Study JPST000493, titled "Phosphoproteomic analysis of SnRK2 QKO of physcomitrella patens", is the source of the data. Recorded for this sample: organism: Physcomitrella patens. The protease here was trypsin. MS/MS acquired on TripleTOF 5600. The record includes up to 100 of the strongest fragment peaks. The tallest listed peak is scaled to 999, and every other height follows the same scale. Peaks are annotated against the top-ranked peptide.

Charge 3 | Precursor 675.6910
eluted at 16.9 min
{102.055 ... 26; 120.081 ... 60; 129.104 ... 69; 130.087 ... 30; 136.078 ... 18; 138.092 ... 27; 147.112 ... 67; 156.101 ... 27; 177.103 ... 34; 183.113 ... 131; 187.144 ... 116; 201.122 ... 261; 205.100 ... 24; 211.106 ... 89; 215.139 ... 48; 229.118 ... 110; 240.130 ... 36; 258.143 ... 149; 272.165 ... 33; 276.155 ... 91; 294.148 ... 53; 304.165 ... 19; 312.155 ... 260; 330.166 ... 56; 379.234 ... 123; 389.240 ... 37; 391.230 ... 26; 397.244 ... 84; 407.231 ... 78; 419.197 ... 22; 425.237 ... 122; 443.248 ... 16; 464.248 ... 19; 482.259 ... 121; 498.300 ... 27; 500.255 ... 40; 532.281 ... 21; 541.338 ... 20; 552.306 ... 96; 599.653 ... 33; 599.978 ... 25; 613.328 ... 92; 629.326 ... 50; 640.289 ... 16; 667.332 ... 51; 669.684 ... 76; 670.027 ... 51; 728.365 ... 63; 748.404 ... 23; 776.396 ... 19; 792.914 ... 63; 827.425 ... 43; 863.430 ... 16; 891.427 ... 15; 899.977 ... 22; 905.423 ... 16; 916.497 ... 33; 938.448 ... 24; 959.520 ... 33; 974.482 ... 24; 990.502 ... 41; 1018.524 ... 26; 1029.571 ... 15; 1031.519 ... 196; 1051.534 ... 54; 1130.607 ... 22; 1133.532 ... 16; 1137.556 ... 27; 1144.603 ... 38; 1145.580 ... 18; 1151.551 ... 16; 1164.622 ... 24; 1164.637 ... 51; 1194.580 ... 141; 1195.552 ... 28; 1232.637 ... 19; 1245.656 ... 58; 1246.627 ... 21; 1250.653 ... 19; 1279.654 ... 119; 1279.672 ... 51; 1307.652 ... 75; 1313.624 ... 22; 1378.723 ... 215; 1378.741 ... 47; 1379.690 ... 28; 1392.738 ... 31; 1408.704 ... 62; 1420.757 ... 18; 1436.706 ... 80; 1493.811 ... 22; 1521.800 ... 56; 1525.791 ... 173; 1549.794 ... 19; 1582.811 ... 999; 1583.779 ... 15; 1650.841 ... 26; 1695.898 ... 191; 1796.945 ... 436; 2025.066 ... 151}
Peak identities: 102.055 -> a1; 120.081 -> imm F; 130.087 -> y1-17; 136.078 -> imm Y; 147.112 -> y1; 187.144 -> int TL-28; 201.122 -> a2; 211.106 -> b2-18; 215.139 -> int TL; 229.118 -> b2; 258.143 -> y2-18; 276.155 -> y2; 304.165 -> int GFV; 312.155 -> b3-18; 330.166 -> b3; 389.240 -> y3; 425.237 -> b4-18; 443.248 -> b4; 482.259 -> b5-18; 498.300 -> int DLLR; 552.306 -> y4; 599.653 -> y15^3; 629.326 -> b6-18; 667.332 -> y5; 669.684 -> precursor-18^3; 938.448 -> y7; 1051.534 -> y8; 1164.622 -> y9; 1279.654 -> y10; 1378.723 -> y11; 1525.791 -> y12; 1582.811 -> y13; 1695.898 -> y14; 1796.945 -> y15; 2025.066 -> precursor
Best hit: Q[+0.9840]VTLGFVDLLRDDYIEK (99%)
Elemental formula: C92H145N21O30; Mass error: +2.2 ppm; Bond coverage: 14 of 16; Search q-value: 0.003; Observed mass: 2024.051 Da; Order not shown by the fragments: Q1-V2, R11-D12